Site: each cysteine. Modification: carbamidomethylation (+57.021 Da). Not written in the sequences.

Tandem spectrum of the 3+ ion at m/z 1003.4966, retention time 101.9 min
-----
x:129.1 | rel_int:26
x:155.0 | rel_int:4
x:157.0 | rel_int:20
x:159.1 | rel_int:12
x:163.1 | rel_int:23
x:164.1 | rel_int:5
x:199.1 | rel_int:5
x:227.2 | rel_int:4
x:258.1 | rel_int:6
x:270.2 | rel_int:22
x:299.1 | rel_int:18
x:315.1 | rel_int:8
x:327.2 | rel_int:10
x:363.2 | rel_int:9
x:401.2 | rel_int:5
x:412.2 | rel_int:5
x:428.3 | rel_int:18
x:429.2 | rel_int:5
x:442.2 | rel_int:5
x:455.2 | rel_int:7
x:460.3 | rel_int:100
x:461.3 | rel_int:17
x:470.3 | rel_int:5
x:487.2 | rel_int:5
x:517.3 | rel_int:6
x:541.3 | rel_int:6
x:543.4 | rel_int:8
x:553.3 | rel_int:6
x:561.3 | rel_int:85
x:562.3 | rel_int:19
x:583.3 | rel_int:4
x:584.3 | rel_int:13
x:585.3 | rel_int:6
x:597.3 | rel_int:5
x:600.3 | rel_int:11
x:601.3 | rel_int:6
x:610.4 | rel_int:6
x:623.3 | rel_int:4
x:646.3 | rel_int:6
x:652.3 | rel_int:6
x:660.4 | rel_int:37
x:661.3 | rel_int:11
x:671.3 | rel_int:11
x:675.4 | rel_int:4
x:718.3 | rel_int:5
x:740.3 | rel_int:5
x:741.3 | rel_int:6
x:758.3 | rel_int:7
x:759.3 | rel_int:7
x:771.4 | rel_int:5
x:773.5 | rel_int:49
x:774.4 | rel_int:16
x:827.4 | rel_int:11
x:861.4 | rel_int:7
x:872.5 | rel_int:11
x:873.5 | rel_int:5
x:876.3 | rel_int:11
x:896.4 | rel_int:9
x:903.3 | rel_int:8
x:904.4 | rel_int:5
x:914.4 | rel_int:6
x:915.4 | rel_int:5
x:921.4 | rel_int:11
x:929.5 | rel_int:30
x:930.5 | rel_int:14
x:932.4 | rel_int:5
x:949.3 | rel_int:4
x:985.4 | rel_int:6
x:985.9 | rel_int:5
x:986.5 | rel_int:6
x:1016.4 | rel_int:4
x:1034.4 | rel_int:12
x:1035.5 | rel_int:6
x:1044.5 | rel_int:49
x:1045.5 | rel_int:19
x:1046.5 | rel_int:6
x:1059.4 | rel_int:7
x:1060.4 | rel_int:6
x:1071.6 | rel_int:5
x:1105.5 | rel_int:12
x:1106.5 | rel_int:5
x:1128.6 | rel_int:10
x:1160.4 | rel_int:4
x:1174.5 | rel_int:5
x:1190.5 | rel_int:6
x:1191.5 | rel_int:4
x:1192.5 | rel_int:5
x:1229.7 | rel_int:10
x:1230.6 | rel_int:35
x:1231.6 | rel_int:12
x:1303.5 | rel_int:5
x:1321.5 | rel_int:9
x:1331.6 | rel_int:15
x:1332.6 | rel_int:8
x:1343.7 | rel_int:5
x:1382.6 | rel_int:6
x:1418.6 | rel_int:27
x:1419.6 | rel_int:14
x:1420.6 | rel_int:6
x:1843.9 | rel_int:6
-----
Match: [Carbamyl]-ILGQEGDASYLASEISTWDGVIVTPSEK
Confidence: 0.85
Modifications: carbamylation on the N-terminus | Elemental formula: C132H206N32O48 | Monoisotopic mass: 3007.4662 Da | Intensity explained: 66% | Backbone bonds with an ion: 19 of 27 | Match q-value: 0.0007 | Protein match: Interleukin enhancer-binding factor 2 (ILF2, Q12905) | Location: 329-356 | Organism: Homo sapiens | Precursor neutral mass: 3007.468 Da | Order not shown by the fragments: G6-A8, Y10-L11, A12-I15, S26-K28
What each peak is: 129.1 a1 or y1-H2O, 157.0 b1, 159.1 imm. W, 258.1 y2-H2O, 270.2 b2, 299.1 a3, 327.2 b3, 363.2 y3, 442.2 y4-H2O, 455.2 b4, 460.3 y4, 461.3 y4 M+1, 543.4 y5-H2O, 561.3 y5, 562.3 y5 M+1, 584.3 b5, 585.3 b5 M+1, 623.3 b6-H2O, 660.4 y6, 661.3 y6 M+1, 773.5 y7, 774.4 y7 M+1, 827.4 b8, 872.5 y8, 873.5 y8 M+1, 896.4 b9-H2O, 914.4 b9, 929.5 y9, 930.5 y9 M+1, 1044.5 y10, 1045.5 y10 M+1, 1059.4 b10-H2O, 1190.5 b11, 1191.5 b11 M+1, 1230.6 y11, 1231.6 y11 M+1, 1331.6 y12, 1332.6 y12 M+1, 1418.6 y13, 1419.6 y13 M+1

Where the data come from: The biological source of the sample is Homo sapiens. Enzyme used for proteolysis: trypsin. Fragment spectra were generated by HCD and measured on Orbitrap Fusion Lumos. Low-resolution MS/MS; allow 0.5 m/z on fragment masses.